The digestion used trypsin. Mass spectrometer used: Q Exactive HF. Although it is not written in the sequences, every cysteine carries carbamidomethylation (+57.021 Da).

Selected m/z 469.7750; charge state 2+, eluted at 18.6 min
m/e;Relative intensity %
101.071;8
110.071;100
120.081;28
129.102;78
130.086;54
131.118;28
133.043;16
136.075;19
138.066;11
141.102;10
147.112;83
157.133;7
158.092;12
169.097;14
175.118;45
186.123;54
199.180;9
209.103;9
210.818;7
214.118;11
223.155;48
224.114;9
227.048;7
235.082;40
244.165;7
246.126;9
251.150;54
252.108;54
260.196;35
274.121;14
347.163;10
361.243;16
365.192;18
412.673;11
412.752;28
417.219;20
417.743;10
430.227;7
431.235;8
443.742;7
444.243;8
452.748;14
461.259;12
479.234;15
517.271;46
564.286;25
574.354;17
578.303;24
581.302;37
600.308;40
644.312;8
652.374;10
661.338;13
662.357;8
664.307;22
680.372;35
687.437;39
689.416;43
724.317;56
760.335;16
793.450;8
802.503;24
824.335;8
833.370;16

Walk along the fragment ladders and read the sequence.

The precursor is at m/z 469.7750, its charge is 2+, and its neutral mass is 937.535 Da.

y series read C-terminus first; origin at water plus a proton (19.018):
y1 147.112: +128.094 = K
y2 260.196: +113.084 = L/I
y3 361.243: +101.047 = T
y5 574.354: +213.111 = possibly G + R, or N + V
y6 687.437: +113.083 = L/I
The gap from the last y ion to the whole peptide (MH+) is 251.11, which corresponds to possibly H + N

b series, N-terminal residue first, counted from a proton (1.007):
b2 252.108: +251.101 = possibly H + N
b3 365.192: +113.084 = L/I
b4 479.234: +114.042 = N
b5 578.303: +99.069 = V
The last b ion falls 342.23 short of MH+ minus water, which corresponds to a stretch that the mass alone does not identify

Putting the steps together: {251.101}LNVTLK. This is not a full sequence. Each L may be isoleucine.

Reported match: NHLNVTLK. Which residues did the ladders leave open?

The gap of 251.101 is NH, calculated 251.102.
Peptide mass: 937.535 Da (calculated).

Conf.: secure
Fragment annotation:
110.07  imm H
129.10  y1-H2O+
130.09  y1-NH3+
147.11  y1+
224.11  a2+
235.08  b2-NH3+
252.11  b2+
260.20  y2+
361.24  y3+
365.19  b3+
412.75  y7++
461.26  p-NH3++
479.23  b4+
574.35  y5+
578.30  b5+
661.34  b6-H2O+
687.44  y6+
Looks chimeric with: HLTTGAVLK (2+, m/z 470.29): b2+ 251.15, b6+ 581.30, b7+ 680.37, y7+ 689.42, b8+ 793.45, y8+ 802.50